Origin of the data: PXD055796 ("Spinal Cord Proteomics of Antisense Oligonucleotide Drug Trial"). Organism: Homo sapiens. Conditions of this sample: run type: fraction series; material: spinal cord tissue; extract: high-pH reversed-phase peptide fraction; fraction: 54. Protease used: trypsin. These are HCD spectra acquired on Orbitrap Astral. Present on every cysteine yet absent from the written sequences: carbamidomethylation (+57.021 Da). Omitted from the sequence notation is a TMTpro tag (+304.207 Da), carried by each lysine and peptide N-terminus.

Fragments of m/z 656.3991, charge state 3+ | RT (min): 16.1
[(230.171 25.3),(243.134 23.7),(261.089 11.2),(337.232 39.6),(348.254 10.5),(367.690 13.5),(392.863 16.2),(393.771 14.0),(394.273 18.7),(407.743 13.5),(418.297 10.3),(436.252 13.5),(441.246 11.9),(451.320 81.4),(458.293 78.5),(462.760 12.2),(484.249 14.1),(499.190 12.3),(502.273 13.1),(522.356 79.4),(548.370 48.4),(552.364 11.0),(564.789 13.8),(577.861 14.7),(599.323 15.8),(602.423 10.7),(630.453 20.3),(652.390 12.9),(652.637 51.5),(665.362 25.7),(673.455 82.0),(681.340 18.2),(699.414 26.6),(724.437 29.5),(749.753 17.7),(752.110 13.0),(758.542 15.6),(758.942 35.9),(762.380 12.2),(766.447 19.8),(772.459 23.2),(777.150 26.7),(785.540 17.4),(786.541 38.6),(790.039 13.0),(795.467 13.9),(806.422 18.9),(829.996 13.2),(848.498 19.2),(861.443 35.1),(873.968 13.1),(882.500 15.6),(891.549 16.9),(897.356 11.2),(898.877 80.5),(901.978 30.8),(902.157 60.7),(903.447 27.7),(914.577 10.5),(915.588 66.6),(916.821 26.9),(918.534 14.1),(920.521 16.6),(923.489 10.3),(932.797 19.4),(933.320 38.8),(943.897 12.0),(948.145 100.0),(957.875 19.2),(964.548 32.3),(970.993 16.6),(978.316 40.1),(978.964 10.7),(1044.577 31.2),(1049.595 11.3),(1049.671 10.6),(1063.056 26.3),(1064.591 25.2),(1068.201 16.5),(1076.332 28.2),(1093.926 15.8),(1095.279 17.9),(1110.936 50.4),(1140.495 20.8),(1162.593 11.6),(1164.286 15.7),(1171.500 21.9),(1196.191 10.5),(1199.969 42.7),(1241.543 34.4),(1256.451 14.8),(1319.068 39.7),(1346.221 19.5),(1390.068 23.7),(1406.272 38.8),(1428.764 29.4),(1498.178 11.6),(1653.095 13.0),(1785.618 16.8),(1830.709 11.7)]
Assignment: LLAALEVASAAMAK - 99%
Elemental formula: C76[13C]14H157N17[15N]4O24S
Cleavages seen: 10 of 13
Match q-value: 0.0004
Source protein: Serine/threonine-protein kinase ULK3 (ULK3, Q6PHR2)
Location: 376-389
Protein's organism: Homo sapiens
Order taken from the database: L2-A3, V7-A8, A11-M12
Assignments:
418.297	b1
451.320	y1
522.356	y2
602.423	b3
673.455	b4
724.437	y4
758.542	a5
766.447	y13-H2O^2+
786.541	b5
795.467	y5
882.500	y6
915.588	b6